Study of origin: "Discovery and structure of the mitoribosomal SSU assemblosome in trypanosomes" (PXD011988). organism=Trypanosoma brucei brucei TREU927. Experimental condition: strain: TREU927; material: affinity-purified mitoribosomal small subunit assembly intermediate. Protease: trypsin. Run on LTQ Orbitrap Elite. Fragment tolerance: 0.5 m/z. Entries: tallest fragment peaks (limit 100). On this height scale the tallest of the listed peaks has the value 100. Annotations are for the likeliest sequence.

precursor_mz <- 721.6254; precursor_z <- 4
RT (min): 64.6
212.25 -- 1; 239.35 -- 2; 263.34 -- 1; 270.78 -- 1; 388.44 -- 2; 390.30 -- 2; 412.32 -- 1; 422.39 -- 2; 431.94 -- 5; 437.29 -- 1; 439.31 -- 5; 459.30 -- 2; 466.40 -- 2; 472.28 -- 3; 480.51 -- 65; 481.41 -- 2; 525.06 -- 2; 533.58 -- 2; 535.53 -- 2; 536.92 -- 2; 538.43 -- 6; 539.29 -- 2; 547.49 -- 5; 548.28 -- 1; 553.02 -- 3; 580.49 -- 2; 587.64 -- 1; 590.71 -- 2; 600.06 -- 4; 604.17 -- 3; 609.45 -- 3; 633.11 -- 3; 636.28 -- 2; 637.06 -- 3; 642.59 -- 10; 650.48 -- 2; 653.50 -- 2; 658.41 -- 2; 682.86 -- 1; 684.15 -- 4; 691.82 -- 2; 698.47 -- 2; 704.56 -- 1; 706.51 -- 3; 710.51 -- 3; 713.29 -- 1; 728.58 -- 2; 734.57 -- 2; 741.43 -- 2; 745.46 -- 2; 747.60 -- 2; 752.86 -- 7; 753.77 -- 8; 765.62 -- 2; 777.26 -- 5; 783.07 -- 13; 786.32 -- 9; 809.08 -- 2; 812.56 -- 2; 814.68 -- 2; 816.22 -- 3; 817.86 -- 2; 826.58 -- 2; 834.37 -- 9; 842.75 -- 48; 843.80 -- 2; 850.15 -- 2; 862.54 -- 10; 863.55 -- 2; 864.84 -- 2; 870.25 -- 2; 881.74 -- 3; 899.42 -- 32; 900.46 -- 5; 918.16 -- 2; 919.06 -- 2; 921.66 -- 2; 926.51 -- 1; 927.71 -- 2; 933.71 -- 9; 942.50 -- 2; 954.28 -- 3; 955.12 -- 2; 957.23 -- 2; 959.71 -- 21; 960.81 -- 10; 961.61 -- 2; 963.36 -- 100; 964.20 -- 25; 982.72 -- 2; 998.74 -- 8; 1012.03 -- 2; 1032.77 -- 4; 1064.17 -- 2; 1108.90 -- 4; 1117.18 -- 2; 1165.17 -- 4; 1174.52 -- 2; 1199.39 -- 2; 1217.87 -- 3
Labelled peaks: y3 +TYR = 439.31; y4 +V = 538.43; y6 +NL = 765.62; y7 +P = 862.54; y8 +P = 959.71; y8^2+ = 480.51; b12^2+ = 786.32; b13^2+ +I = 842.75; b14^2+ +L = 899.42; b15^2+ +Q = 963.36; b15^3+ = 642.59; b19^3+ = 783.07; b13-NH3^2+ = 834.37; y4 isotope = 539.29; y7 isotope = 863.55; y8 isotope = 960.81
Putative peptide: YWEIIRDHDVQDILQPPNLVTYR
Conf.: 99%
Molecular formula: C132H199N35O38 | Error: +0.3 ppm | Matched intensity: 59% | Bonds covered: 8 of 22 | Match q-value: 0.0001 | Organism: Trypanosoma brucei | Order not shown by the fragments: Y1-D12, N18-L19, T21-R23